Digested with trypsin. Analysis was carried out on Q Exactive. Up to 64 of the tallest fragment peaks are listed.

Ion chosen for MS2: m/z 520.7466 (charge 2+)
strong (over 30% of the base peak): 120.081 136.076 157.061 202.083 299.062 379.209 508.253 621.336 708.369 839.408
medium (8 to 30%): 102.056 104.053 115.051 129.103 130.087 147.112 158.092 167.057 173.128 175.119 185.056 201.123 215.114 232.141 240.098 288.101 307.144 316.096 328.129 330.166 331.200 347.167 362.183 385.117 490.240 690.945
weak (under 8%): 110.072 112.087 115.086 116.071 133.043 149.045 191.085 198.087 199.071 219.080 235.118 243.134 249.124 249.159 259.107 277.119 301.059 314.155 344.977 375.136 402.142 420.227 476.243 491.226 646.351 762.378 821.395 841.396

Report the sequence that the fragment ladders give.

For the precursor at m/z 520.7466 in charge state 2+, the neutral mass is 1039.479 Da.

In the y series, reading runs from the C-terminus and begins at water plus a proton (19.018):
y1 175.119: +156.101 = R
y2 232.141: +57.022 = G
y3 379.209: +147.068 = F
y4 508.253: +129.044 = E
y5 621.336: +113.083 = L/I
y6 708.369: +87.033 = S
y7 839.408: +131.039 = M
Taking the last y ion from MH+ leaves 201.08 = tentatively N + S, order unknown

The steps fix <gap 201.08>MSLEFGR, where a mass stands for residues that they leave open. I and L are not distinguished.

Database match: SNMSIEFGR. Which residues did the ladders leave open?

The gap of 201.08 is SN, calculated 201.075.
Its calculated mass is 1039.476 Da, and the precursor gives 1039.479.

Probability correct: 0.99
Labelled peaks: 102.056 imm. E, 104.053 imm. M, 112.087 imm. R-NH3, 120.081 imm. F, 158.092 y(1)-NH3, 173.128 internal SI-CO, 175.119 y(1), 185.056 b(2)-NH3, 191.085 internal MS-CO, 201.123 internal SI, 202.083 b(2), 215.114 y(2)-NH3, 219.080 internal MS, 232.141 y(2), 243.134 internal IE, 249.124 internal EF-CO, 259.107 internal EF-H2O, 277.119 internal EF, 316.096 b(3)-NH3, 330.166 internal SIE, 362.183 y(3)-NH3, 379.209 y(3), 402.142 b(4)-H2O, 490.240 y(4)-H2O, 491.226 y(4)-NH3, 508.253 y(4), 621.336 y(5), 708.369 y(6), 821.395 y(7)-H2O, 839.408 y(7)